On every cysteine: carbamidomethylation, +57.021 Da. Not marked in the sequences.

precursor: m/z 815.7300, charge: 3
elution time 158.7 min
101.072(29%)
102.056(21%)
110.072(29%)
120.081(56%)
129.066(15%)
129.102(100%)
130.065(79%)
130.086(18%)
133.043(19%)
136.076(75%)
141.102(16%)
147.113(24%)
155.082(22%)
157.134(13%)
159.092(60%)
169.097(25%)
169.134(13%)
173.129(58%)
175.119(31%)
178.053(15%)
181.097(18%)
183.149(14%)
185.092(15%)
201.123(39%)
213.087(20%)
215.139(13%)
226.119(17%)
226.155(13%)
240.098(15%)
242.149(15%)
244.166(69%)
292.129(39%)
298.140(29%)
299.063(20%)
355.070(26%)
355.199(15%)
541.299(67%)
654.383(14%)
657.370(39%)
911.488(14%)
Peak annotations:
ion	m/z
y1	147.113
y2	244.166
y5	541.299
y6	654.383
y8	911.488
b2	201.123
y1-18	129.102
y1-17	130.086
y2-18	226.155
y3-18	355.199
a2	173.129
internal-PAE	298.140
imm Q	101.072
imm E	102.056
imm Y	136.076
imm W	159.092
Matches:
  TVYQYQYTNWSVEQLPAEPK with an M+1 precursor | fair, 75%
  TVYQYQYTN[Deamidated]WSVEQLPAEPK | speculative, 5%
Protein match: Receptor-type tyrosine-protein phosphatase C (PTPRC, P08575); Location: 1116-1135; Species: Homo sapiens

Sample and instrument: Material from Homo sapiens was analysed. Sample details: material: peripheral blood mononuclear cells; treatment: inflammatory stimulation plus dexamethasone; extract: nuclear proteins; method: Q Exactive LC-MS/MS. The protease here was trypsin. Fragmentation used: HCD.